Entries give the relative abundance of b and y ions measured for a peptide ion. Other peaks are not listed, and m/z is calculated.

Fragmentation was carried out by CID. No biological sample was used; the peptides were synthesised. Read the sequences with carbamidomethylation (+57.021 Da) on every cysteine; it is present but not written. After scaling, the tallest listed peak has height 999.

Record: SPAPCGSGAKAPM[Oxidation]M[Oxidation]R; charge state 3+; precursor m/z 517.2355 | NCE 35
647.789 (999) [y12++]
683.307 (549) [y13++]
256.129 (180) [b3]
185.092 (100) [b2]
566.242 (70) [y4]
599.262 (70) [y11++]
319.143 (50) [y5++]
492.732 (50) [b11++]
637.280 (40) [y5]
283.625 (30) [y4++]
490.736 (30) [y9++]
731.834 (20) [y14++]
785.325 (20) [b9]
913.420 (20) [b10]
383.191 (10) [y6++]

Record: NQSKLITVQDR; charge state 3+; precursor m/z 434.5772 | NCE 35
530.311 (999) [y9++]
418.204 (805) [y3]
618.321 (583) [y5]
517.273 (333) [y4]
309.664 (291) [y5++]
243.109 (222) [b2]
393.229 (180) [b7++]
684.404 (166) [b6]
259.140 (153) [y4++]
342.706 (153) [b6++]
571.320 (153) [b5]
290.146 (83) [y2]
594.341 (83) [y10++]
209.606 (69) [y3++]
486.795 (69) [y8++]
785.452 (69) [b7]
366.206 (55) [y6++]
506.793 (55) [b9++]
422.748 (42) [y7++]
442.764 (42) [b8++]
175.119 (28) [y1]
458.236 (28) [b4]
564.306 (28) [b10++]
731.405 (28) [y6]
844.489 (28) [y7]
286.164 (14) [b5++]

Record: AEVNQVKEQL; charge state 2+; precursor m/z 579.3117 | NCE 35
513.764 (999) [b9++]
517.298 (233) [y4]
479.272 (216) [y8++]
449.735 (150) [b8++]
641.325 (150) [b6]
898.463 (150) [b8]
414.198 (133) [b4]
542.257 (117) [b5]
858.468 (117) [y7]
201.087 (83) [b2]
300.155 (83) [b3]
744.425 (67) [y6]
769.420 (67) [b7]
260.160 (50) [y2]
429.738 (50) [y7++]
543.793 (50) [y9++]
616.366 (50) [y5]
957.536 (50) [y8]
385.214 (33) [b7++]
1026.521 (33) [b9]
372.716 (17) [y6++]

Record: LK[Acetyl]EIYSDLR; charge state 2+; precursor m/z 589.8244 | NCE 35
895.452 (999) [y7]
653.325 (400) [y5]
766.409 (340) [y6]
284.197 (330) [b2]
413.239 (320) [b3]
490.262 (210) [y4]
526.324 (170) [b4]
533.282 (150) [y8++]
288.203 (90) [y2]
689.387 (80) [b5]
891.446 (50) [b7]
403.230 (40) [y3]
776.419 (20) [b6]
1004.530 (20) [b8]

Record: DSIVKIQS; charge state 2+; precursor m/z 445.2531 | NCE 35
574.356 (999) [y5]
475.287 (280) [y4]
687.440 (280) [y6]
316.150 (240) [b3]
344.224 (240) [y6++]
415.219 (240) [b4]
392.732 (200) [b7++]
784.456 (200) [b7]
203.066 (120) [b2]
656.398 (80) [b6]
287.682 (40) [y5++]

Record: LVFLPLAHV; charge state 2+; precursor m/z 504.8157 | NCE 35
796.472 (999) [y7]
536.319 (470) [y5]
473.312 (270) [b4]
213.160 (240) [b2]
649.403 (160) [y6]
360.228 (120) [b3]
398.739 (90) [y7++]
446.276 (60) [b8++]
448.274 (40) [y8++]
268.663 (30) [y5++]
439.266 (20) [y4]
326.182 (10) [y3]
895.540 (10) [y8]

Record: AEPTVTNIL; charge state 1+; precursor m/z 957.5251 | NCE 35
826.430 (999) [b8]
757.445 (480) [y7]
713.346 (100) [b7]
599.304 (50) [b6]
498.256 (40) [b5]
460.277 (30) [y4]
399.187 (20) [b4]
559.345 (20) [y5]
660.393 (20) [y6]

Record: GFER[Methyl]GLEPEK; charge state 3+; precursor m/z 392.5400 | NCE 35
486.261 (999) [y8++]
373.208 (230) [y3]
205.097 (120) [b2]
502.251 (100) [y4]
337.685 (90) [b6++]
402.206 (70) [b7++]
450.732 (60) [b8++]
421.740 (40) [y7++]
187.108 (30) [y3++]
252.632 (20) [b4++]
281.143 (20) [b5++]
504.257 (20) [b4]
672.356 (20) [y6]
674.362 (20) [b6]
803.405 (20) [b7]
336.682 (10) [y6++]
515.254 (10) [b9++]

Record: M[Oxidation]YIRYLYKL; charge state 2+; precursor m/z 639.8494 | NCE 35
1019.502 (999) [b7]
856.439 (599) [b6]
260.197 (140) [y2]
423.260 (110) [y3]
743.354 (70) [b5]
424.190 (60) [b3]
580.291 (60) [b4]
855.509 (50) [y6]
510.255 (40) [b7++]
574.302 (40) [b8++]
968.593 (40) [y7]
311.106 (30) [b2]
428.258 (30) [y6++]
699.408 (30) [y5]
536.344 (20) [y4]
566.332 (20) [y8++]
1147.597 (20) [b8]
372.181 (10) [b5++]

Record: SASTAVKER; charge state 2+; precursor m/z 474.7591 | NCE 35
395.725 (999) [y7++]
531.325 (500) [y4]
432.257 (410) [y3]
602.362 (370) [y5]
790.442 (350) [y7]
352.208 (280) [y6++]
175.119 (260) [y1]
703.410 (220) [y6]
431.243 (210) [y8++]
304.162 (180) [y2]
774.399 (140) [b8]
159.076 (130) [b2]
418.193 (70) [b5]
246.108 (60) [b3]
301.685 (60) [y5++]
387.703 (50) [b8++]
517.262 (50) [b6]
347.156 (40) [b4]
266.166 (30) [y4++]
323.182 (30) [b7++]
645.357 (20) [b7]

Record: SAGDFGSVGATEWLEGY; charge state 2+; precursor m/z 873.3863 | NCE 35
1025.457 (999) [y9]
721.315 (719) [b8]
1079.464 (609) [b12]
667.309 (589) [y5]
897.399 (480) [y7]
849.374 (470) [b10]
1378.627 (420) [b14]
1507.670 (420) [b15]
1265.543 (400) [b13]
796.351 (310) [y6]
950.421 (290) [b11]
1124.526 (230) [y10]
1268.579 (180) [y12]
778.337 (170) [b9]
481.229 (160) [y4]
622.247 (160) [b7]
368.145 (130) [y3]
1415.648 (130) [y13]
968.436 (120) [y8]
478.193 (90) [b5]
1211.558 (90) [y11]
1564.691 (80) [b16]
331.125 (70) [b4]
535.215 (70) [b6]